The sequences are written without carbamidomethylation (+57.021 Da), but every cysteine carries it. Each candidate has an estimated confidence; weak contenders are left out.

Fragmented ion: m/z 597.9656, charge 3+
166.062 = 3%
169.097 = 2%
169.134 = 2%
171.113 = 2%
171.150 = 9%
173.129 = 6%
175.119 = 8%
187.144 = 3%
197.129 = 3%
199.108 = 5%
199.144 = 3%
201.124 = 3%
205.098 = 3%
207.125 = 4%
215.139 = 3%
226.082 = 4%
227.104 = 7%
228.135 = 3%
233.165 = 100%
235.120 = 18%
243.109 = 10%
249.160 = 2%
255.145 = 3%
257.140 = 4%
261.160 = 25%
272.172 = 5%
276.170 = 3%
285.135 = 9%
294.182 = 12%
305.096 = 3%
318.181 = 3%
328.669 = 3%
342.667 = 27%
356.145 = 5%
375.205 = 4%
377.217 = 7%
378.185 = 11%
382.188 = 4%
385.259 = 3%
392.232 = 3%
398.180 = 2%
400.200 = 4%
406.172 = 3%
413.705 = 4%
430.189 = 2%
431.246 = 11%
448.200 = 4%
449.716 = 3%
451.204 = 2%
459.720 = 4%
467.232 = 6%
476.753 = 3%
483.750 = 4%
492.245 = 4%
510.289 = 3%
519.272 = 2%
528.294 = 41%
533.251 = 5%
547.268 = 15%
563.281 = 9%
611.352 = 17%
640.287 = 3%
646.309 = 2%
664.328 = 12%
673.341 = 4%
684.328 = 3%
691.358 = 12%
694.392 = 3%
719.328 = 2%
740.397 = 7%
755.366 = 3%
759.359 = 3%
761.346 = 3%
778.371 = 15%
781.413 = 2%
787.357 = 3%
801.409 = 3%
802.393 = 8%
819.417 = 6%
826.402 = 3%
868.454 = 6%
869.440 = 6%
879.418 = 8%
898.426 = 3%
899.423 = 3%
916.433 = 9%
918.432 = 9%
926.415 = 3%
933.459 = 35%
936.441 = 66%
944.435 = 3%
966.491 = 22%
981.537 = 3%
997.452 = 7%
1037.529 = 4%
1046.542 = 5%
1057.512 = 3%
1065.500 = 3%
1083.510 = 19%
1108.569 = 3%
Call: HFYVHAAPEEPEIPR
Posterior probability: 0.99
Elemental formula: C83H118N22O23
Share of listed intensity explained: 22%
Cleavages seen: 12 of 14
Measured neutral mass: 1790.875 Da
Ion assignments:
y1: 175.119
y2-NH3: 255.145
a2: 257.140
y2: 272.172
b2: 285.135
b5 2+: 342.667
internal-PEE: 356.145
b6 2+: 378.185
y3: 385.259
internal-YVH: 400.200
b7 2+: 413.705
b3-H2O: 430.189
b3: 448.200
y8 2+: 483.750
y9 2+: 519.272
b4: 547.268
y5: 611.352
b5: 684.328
y6: 740.397
b6: 755.366
b7: 826.402
y7: 869.440
y8: 966.491
y9: 1037.529
y10: 1108.569

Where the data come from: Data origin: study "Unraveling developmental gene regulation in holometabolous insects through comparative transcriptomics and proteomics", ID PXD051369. The sample derives from Bombyx mori. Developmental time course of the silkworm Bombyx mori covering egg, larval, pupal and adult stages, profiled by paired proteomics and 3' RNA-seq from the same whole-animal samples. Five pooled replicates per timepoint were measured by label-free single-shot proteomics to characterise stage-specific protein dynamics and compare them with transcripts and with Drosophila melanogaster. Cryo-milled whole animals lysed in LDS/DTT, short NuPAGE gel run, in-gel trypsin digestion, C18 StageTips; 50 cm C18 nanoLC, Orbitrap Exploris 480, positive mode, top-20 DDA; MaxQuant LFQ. Sample conditions: material: whole animal; time: pupa, day 3 post-pupation; stage: pupa. Digestion protease: trypsin. Instrument: Orbitrap Exploris 480, HCD.